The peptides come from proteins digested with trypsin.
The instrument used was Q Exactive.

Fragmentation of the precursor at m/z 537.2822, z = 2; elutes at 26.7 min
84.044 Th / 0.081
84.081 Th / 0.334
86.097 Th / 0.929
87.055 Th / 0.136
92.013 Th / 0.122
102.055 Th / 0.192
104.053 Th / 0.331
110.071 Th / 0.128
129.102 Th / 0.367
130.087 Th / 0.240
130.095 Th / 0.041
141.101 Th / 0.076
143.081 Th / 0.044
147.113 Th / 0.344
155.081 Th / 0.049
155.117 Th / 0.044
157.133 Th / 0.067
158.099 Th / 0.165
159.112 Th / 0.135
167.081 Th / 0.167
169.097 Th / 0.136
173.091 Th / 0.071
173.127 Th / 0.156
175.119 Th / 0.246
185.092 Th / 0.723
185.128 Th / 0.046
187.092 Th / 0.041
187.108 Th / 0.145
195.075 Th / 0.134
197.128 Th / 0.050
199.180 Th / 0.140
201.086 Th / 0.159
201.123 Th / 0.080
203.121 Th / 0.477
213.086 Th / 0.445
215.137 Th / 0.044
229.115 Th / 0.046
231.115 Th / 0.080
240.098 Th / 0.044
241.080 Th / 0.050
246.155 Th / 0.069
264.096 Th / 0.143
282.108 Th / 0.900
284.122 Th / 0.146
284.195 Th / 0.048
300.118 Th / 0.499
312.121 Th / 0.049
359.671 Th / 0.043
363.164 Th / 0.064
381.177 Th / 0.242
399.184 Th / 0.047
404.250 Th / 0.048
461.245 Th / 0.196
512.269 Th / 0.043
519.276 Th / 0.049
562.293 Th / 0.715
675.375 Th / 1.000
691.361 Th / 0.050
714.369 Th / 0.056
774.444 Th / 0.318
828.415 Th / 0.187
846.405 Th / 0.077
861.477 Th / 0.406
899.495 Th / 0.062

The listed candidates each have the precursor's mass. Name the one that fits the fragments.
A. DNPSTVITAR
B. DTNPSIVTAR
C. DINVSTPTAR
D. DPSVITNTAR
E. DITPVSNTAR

The answer is D, DPSVITNTAR.

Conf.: 99%
Annotation:
| m/z | ion |
|---|---|
| 86.097 | immonium L/I |
| 87.055 | immonium N |
| 155.081 | TA-H2O internal |
| 159.112 | SV-CO internal |
| 169.097 | SV-H2O internal |
| 173.091 | TA internal |
| 175.119 | y1 |
| 185.092 | a2 |
| 187.108 | SV internal |
| 195.075 | b2-H2O |
| 197.128 | IT-H2O internal |
| 213.086 | b2 |
| 215.137 | IT internal |
| 246.155 | y2 |
| 282.108 | b3-H2O |
| 300.118 | b3 |
| 381.177 | b4-H2O |
| 399.184 | b4 |
| 461.245 | y4 |
| 512.269 | b5 |
| 562.293 | y5 |
| 675.375 | y6 |
| 774.444 | y7 |
| 861.477 | y8 |